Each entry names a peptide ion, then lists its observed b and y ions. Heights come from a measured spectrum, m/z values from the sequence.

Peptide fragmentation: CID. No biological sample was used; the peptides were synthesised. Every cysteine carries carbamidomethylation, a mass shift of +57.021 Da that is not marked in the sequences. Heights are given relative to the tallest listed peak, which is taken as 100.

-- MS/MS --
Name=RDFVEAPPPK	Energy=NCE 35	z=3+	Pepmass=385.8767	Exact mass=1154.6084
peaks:
219.639,26% [y4++]
244.166,6% [y2+]
255.158,20% [y5++]
259.640,11% [b4++]
272.135,1% [b2+]
319.679,9% [y6++]
324.161,23% [b5++]
341.218,8% [y3+]
359.680,73% [b6++]
369.213,2% [y7++]
408.206,6% [b7++]
419.204,16% [b3+]
438.271,62% [y4+]
456.732,100% [b8++]
509.308,20% [y5+]
518.272,18% [b4+]
638.351,16% [y6+]
647.315,31% [b5+]
718.352,10% [b6+]

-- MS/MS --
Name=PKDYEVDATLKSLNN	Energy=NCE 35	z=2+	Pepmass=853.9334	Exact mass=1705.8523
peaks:
341.182,5% [b3+]
360.188,1% [y3+]
447.220,2% [y4+]
488.259,2% [y9++]
504.245,4% [b4+]
575.315,11% [y5+]
602.314,2% [y11++]
630.827,3% [b11++]
633.288,15% [b5+]
674.343,6% [b12++]
688.399,12% [y6+]
730.885,29% [b13++]
732.356,40% [b6+]
741.360,2% [y13++]
787.907,100% [b14++]
789.446,17% [y7+]
805.407,9% [y14++]
847.383,4% [b7+]
860.484,5% [y8+]
918.420,15% [b8+]
975.511,16% [y9+]
1019.468,13% [b9+]
1074.579,10% [y10+]
1132.552,25% [b10+]
1203.622,4% [y11+]
1260.647,15% [b11+]
1347.679,3% [b12+]
1366.685,6% [y12+]
1460.763,9% [b13+]
1481.712,7% [y13+]

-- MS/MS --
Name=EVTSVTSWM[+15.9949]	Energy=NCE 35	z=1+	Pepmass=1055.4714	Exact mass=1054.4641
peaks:
352.133,27% [y2+]
417.198,4% [b4+]
439.165,19% [y3+]
516.266,9% [b5+]
540.212,100% [y4+]
617.314,18% [b6+]
639.281,21% [y5+]
704.346,19% [b7+]
726.313,27% [y6+]
827.360,49% [y7+]
890.425,46% [b8+]

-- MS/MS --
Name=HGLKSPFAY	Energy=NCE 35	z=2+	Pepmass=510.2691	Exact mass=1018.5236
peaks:
182.081,17% [y1+]
195.088,11% [b2+]
253.118,10% [y2+]
308.172,10% [b3+]
310.679,2% [b6++]
384.214,16% [b7++]
400.187,2% [y3+]
419.732,100% [b8++]
436.267,9% [b4+]
497.239,12% [y4+]
523.299,3% [b5+]
584.271,6% [y5+]
620.352,2% [b6+]
712.366,8% [y6+]
767.420,15% [b7+]
825.451,10% [y7+]
838.457,10% [b8+]
882.472,22% [y8+]

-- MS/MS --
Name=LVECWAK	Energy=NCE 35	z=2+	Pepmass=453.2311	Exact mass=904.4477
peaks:
213.160,24% [b2+]
342.202,3% [b3+]
347.155,1% [y5++]
396.689,1% [y6++]
564.260,8% [y4+]
693.302,100% [y5+]
759.349,2% [b6+]
792.371,6% [y6+]

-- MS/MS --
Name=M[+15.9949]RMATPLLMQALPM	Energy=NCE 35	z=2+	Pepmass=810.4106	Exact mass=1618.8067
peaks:
247.111,19% [y2+]
360.195,3% [y3+]
506.221,1% [b4+]
559.291,4% [y5+]
595.298,5% [b10++]
607.269,14% [b5+]
630.817,63% [b11++]
687.359,72% [b12++]
690.331,5% [y6+]
704.322,1% [b6+]
735.885,7% [b13++]
736.893,3% [y13++]
817.406,2% [b7+]
930.490,9% [b8+]
1013.552,11% [y9+]
1061.530,11% [b9+]
1114.600,2% [y10+]
1189.589,4% [b10+]
1260.626,10% [b11+]
1373.710,100% [b12+]

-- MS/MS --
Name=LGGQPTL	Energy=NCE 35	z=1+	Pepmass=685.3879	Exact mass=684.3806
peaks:
228.134,2% [b3+]
233.150,6% [y2+]
330.202,100% [y3+]
356.193,74% [b4+]
453.246,7% [b5+]
458.261,3% [y4+]
515.282,4% [y5+]
554.293,33% [b6+]
572.304,5% [y6+]

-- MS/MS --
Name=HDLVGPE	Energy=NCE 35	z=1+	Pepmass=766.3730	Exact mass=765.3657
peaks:
245.113,6% [y2+]
253.093,19% [b2+]
302.135,13% [y3+]
366.177,34% [b3+]
401.203,4% [y4+]
465.246,100% [b4+]
514.287,19% [y5+]
522.267,77% [b5+]
619.320,6% [b6+]
629.314,4% [y6+]

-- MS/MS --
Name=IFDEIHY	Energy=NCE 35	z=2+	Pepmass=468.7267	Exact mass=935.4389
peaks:
261.160,28% [b2+]
319.140,3% [y2+]
376.187,4% [b3+]
378.190,3% [b6++]
412.185,3% [y6++]
432.224,7% [y3+]
505.229,3% [b4+]
561.267,6% [y4+]
676.294,100% [y5+]
755.372,3% [b6+]
823.362,19% [y6+]

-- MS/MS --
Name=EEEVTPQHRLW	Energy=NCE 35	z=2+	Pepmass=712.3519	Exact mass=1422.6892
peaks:
259.092,3% [b2+]
318.181,2% [y2+]
370.204,5% [y5++]
388.135,3% [b3+]
418.730,6% [y6++]
469.254,5% [y7++]
474.282,10% [y3+]
475.714,2% [b8++]
487.203,2% [b4+]
518.788,2% [y8++]
553.765,12% [b9++]
583.309,4% [y9++]
588.251,16% [b5+]
610.307,24% [b10++]
611.341,10% [y4+]
647.831,4% [y10++]
685.304,3% [b6+]
739.400,3% [y5+]
813.362,2% [b7+]
836.453,100% [y6+]
937.500,11% [y7+]
950.421,3% [b8+]
1036.569,2% [y8+]
1106.522,3% [b9+]
1165.611,1% [y9+]

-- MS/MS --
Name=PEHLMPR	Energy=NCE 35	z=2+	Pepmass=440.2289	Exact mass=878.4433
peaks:
175.119,11% [y1+]
227.103,9% [b2+]
272.172,13% [y2+]
304.647,17% [b5++]
327.181,100% [y5++]
353.173,2% [b6++]
364.162,14% [b3+]
391.703,9% [y6++]
403.212,31% [y3+]
477.246,8% [b4+]
516.296,28% [y4+]
608.286,7% [b5+]
653.355,34% [y5+]
705.339,3% [b6+]
782.398,5% [y6+]

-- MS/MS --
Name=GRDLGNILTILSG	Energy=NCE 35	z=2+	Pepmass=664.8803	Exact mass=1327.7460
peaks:
276.155,12% [y3+]
329.157,2% [b3+]
389.239,4% [y4+]
442.241,3% [b4+]
470.764,6% [b9++]
490.287,12% [y5+]
499.262,2% [b5+]
527.306,41% [b10++]
583.848,100% [b11++]
603.371,12% [y6+]
613.305,20% [b6+]
627.364,95% [b12++]
636.370,6% [y12++]
716.455,2% [y7+]
726.389,20% [b7+]
839.473,33% [b8+]
940.521,24% [b9+]
1053.605,61% [b10+]
1166.689,11% [b11+]

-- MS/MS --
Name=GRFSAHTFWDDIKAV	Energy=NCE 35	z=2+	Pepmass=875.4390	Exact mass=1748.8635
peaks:
317.218,5% [y3+]
430.302,10% [y4+]
448.230,1% [b4+]
452.725,4% [b8++]
519.267,5% [b5+]
545.329,8% [y5+]
603.278,8% [b10++]
616.309,2% [y10++]
651.828,5% [y11++]
656.326,12% [b6+]
660.356,38% [y6+]
695.344,5% [y12++]
717.333,46% [b12++]
757.374,8% [b7+]
768.878,12% [y13++]
781.381,59% [b13++]
816.900,100% [b14++]
846.436,12% [y7+]
904.442,14% [b8+]
993.504,6% [y8+]
1090.522,9% [b9+]
1094.552,6% [y9+]
1205.549,19% [b10+]
1231.611,3% [y10+]
1302.648,2% [y11+]
1320.576,32% [b11+]
1433.660,14% [b12+]
1536.748,3% [y13+]

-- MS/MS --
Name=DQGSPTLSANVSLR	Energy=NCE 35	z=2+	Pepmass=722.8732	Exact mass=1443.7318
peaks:
244.093,7% [b2+]
288.203,1% [y2+]
301.114,3% [b3+]
375.235,14% [y3+]
388.146,18% [b4+]
474.303,4% [y4+]
529.304,19% [y10++]
572.820,4% [y11++]
586.247,2% [b6+]
588.346,9% [y5+]
601.330,5% [y12++]
659.383,12% [y6+]
665.360,2% [y13++]
699.331,12% [b7+]
746.416,34% [y7+]
786.363,3% [b8+]
857.400,2% [b9+]
859.500,9% [y8+]
960.547,3% [y9+]
971.443,2% [b10+]
1057.600,100% [y10+]
1070.511,10% [b11+]
1144.632,4% [y11+]
1157.543,2% [b12+]
1201.654,15% [y12+]
1270.627,2% [b13+]